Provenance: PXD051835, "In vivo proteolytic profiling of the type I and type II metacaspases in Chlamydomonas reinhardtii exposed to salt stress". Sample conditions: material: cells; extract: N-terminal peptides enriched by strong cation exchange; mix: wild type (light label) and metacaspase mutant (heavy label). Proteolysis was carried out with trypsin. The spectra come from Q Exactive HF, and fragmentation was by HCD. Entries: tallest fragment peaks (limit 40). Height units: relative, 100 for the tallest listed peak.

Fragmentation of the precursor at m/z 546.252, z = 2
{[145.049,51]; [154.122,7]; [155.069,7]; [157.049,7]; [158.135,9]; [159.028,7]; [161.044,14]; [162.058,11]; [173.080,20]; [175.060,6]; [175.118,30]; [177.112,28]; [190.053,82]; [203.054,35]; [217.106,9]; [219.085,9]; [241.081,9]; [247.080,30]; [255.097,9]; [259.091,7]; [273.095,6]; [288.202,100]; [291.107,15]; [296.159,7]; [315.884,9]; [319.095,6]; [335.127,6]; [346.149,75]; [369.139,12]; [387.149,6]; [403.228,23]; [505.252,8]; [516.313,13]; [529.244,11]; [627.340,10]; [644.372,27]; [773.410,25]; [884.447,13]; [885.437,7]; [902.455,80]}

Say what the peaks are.
175.118 y1, 288.202 y2, 403.228 y3, 516.313 y4, 644.372 y5, 773.410 y6, 902.455 y7, 190.053 b1, 319.095 b2, 627.340 y5-NH3, 884.447 y7-H2O, 255.097 b2-CH4SO, 162.058 a1, 241.081 int(EE-H2O), 259.091 int(EE), 369.139 int(EEQ-H2O), 387.149 int(EEQ)

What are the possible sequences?
[Acetyl]-M[Oxidation]EEQIDLR (prob. 0.99)

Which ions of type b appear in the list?
b1 and b2.